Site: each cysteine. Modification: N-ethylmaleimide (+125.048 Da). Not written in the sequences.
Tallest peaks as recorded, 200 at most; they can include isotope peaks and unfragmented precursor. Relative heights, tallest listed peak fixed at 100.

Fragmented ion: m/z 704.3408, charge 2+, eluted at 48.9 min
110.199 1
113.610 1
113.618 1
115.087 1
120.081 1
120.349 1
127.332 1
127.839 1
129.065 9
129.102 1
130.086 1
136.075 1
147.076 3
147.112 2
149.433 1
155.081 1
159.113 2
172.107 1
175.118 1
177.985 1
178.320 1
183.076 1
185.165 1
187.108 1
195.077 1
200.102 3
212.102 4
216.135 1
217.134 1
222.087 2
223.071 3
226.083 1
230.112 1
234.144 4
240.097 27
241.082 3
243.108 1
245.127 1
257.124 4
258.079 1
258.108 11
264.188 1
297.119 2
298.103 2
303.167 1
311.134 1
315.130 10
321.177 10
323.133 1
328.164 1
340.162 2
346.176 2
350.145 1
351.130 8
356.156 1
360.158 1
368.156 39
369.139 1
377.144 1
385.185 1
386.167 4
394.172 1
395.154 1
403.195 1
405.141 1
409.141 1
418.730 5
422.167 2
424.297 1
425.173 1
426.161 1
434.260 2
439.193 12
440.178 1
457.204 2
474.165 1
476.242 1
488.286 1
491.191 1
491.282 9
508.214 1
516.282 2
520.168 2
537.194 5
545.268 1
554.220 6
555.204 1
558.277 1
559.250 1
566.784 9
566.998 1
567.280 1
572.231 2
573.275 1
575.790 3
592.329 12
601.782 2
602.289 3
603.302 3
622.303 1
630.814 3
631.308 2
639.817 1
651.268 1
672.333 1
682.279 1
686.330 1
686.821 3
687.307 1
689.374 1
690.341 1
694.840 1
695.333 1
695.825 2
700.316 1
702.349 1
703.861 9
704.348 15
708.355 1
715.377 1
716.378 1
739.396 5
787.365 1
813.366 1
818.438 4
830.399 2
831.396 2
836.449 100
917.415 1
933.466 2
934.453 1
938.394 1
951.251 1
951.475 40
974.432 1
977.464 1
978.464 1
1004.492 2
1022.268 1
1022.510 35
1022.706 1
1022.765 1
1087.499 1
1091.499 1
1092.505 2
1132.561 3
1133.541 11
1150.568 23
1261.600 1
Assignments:
mz,ion
147.112,y1
234.144,y2
321.177,y3
434.260,y4
491.282,y5
592.329,y6
739.396,y7
836.449,y8
418.730,y8^2+
951.475,y9
476.242,y9^2+
1022.510,y10
1150.568,y11
575.790,y11^2+
639.817,y12^2+
258.108,b2
386.167,b3
457.204,b4
572.231,b5
1087.499,b10
129.102,y1-H2O
130.086,y1-NH3
216.135,y2-H2O
303.167,y3-H2O
818.438,y8-H2O
933.466,y9-H2O
934.453,y9-NH3
1132.561,y11-H2O
1133.541,y11-NH3
566.784,y11-H2O^2+
1261.600,y12-NH3
630.814,y12-H2O^2+
631.308,y12-NH3^2+
240.097,b2-H2O
241.082,b2-NH3
368.156,b3-H2O
369.139,b3-NH3
439.193,b4-H2O
440.178,b4-NH3
554.220,b5-H2O
555.204,b5-NH3
651.268,b6-H2O
230.112,a2
695.825,p-NH3^2+
172.107,internal QA-CO
200.102,internal QA
217.134,internal PF-CO
245.127,internal PF
257.124,internal QQ
315.130,internal QAD
328.164,internal PFT-H2O
346.176,internal PFT
403.195,internal PFTG
516.282,internal PFTGL
120.081,imm. F
Assignment: EQQADPFTGLSSK (firm, 99%)
Modified residues: none
Chemical formula: C60H94N16O23
Theoretical neutral mass: 1406.6678 Da
Intensity explained: 75%
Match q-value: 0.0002

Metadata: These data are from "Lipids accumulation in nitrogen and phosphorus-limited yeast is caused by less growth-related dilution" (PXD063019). The study covers Yarrowia lipolytica and Rhodotorula toruloides. Protease used: trypsin. Peptides were fragmented with HCD.